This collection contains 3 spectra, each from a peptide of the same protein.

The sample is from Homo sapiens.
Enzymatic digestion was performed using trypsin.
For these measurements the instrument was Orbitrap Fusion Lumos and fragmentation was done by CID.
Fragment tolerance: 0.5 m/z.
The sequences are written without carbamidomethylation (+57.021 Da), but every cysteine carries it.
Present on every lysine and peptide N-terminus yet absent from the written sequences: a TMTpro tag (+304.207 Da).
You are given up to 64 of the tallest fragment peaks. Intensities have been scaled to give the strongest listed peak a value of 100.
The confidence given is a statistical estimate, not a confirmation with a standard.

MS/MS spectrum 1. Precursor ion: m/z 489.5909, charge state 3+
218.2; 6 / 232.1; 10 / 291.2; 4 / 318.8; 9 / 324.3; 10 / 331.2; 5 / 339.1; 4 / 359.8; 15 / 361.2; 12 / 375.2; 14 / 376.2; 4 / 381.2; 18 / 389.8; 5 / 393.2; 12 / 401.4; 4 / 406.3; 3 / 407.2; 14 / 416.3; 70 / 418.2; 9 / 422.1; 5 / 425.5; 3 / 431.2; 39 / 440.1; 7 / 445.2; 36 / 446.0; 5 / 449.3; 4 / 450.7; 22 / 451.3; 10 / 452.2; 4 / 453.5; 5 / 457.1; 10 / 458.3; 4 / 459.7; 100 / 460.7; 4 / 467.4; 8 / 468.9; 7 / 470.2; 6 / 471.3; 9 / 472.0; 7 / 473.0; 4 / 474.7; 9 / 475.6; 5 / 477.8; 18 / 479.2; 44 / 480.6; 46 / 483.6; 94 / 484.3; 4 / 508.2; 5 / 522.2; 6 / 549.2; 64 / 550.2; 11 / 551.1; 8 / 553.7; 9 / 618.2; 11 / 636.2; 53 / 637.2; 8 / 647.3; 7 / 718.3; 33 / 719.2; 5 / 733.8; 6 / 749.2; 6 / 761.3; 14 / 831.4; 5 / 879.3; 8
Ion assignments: 459.7 is b_6^2, 483.6 is p-H2O^3, 416.3 is b_5^2, 549.2 is y_5, 636.2 is y_6, 479.2 is b_7-H2O^2, 718.3 is b_4, 407.2 is b_5-H2O^2, 375.2 is y_7^2, 361.2 is y_3, 618.2 is b_9^2 or y_6-H2O, 550.2 is y_5 13C, 324.3 is b_3^2, 232.1 is y_2, 318.8 is y_6^2, 553.7 is b_8^2, 637.2 is y_6 13C, 647.3 is b_3, 749.2 is y_7, 831.4 is b_5, 719.2 is b_4 13C
Interpretation: NIDALSGMEGR
Match probability: 99%

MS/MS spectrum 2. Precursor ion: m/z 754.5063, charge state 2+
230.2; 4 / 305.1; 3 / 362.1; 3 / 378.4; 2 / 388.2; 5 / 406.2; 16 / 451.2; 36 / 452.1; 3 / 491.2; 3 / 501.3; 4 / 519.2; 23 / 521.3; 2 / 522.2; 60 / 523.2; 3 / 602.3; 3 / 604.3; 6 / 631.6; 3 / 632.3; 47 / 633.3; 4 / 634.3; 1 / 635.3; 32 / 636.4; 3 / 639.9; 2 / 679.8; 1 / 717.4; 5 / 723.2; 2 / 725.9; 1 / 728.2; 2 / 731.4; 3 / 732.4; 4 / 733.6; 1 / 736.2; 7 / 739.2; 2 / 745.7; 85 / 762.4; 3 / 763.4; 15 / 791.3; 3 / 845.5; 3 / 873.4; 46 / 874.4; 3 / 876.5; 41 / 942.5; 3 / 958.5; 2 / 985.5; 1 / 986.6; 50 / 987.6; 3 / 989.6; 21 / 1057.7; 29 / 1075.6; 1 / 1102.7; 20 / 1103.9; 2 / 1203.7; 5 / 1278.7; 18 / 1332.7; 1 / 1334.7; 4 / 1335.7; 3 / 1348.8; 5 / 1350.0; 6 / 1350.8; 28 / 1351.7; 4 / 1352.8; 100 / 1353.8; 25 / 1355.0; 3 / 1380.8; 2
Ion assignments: 745.7 is p-H2O^2, 522.2 is y_2, 986.6 is b_6, 632.3 is b_3, 873.4 is b_5, 876.5 is y_5, 451.2 is y_1, 635.3 is y_3, 1057.7 is b_7, 519.2 is b_2, 989.6 is y_6, 1102.7 is y_7, 406.2 is b_1, 763.4 is y_4, 604.3 is a_3, 717.4 is a_4, 633.3 is b_3 13C, 501.3 is b_2-H2O, 874.4 is b_5 13C, 845.5 is a_5, 491.2 is a_2, 987.6 is b_6 13C, 636.4 is y_3 13C, 452.1 is y_1 13C, 523.2 is y_2 13C, 958.5 is a_6
Interpretation: TLLLQIAK
Match probability: 99%

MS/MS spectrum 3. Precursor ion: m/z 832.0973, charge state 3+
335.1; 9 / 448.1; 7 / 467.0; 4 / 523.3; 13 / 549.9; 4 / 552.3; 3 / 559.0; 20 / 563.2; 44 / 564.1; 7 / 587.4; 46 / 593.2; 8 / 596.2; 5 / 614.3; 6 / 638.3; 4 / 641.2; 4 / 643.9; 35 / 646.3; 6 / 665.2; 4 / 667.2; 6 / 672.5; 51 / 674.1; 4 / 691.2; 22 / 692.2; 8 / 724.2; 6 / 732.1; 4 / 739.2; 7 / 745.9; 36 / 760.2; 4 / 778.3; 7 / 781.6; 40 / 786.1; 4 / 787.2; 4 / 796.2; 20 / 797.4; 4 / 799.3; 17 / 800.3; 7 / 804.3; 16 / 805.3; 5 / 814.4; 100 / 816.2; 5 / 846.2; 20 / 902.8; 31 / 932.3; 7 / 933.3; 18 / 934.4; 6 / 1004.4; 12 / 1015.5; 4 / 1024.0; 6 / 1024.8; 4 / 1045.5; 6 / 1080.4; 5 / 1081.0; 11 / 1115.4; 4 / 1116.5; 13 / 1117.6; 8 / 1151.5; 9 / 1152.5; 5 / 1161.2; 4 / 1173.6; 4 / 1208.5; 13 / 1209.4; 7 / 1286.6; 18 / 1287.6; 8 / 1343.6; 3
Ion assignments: 672.5 is b_10^2, 587.4 is b_8^2, 563.2 is y_4, 781.6 is b_12^2, 745.9 is b_11^2, 643.9 is b_9^2, 902.8 is b_14^2 or y_16^2, 691.2 is y_5, 846.2 is b_13^2 or y_15^2, 559.0 is b_7^2, 933.3 is y_7, 1286.6 is b_9, 804.3 is y_6, 523.3 is b_6^2, 1116.5 is b_7, 1208.5 is y_10, 1004.4 is y_8, 1081.0 is b_17^2, 335.1 is y_2, 1151.5 is y_9, 1287.6 is b_9 13C, 593.2 is b_2, 1117.6 is b_7 13C, 692.2 is y_5 13C, 932.3 is b_5, 564.1 is y_4 13C, 1209.4 is y_10 13C, 448.1 is y_3, 1045.5 is b_6, 1024.0 is b_16^2, 934.4 is y_7 13C, 1152.5 is y_9 13C, 805.3 is y_6 13C, 1173.6 is b_8, 1343.6 is b_10
Interpretation: CQPLELAGLGFAELQDLCR
Match probability: 99%

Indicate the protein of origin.
Troponin I, cardiac muscle (TNNI3, P19429).

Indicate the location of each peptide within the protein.
TLLLQIAK (51-58), CQPLELAGLGFAELQDLCR (80-98), NIDALSGMEGR (194-204).

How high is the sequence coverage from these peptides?
38 of the 210 residues, or 18%.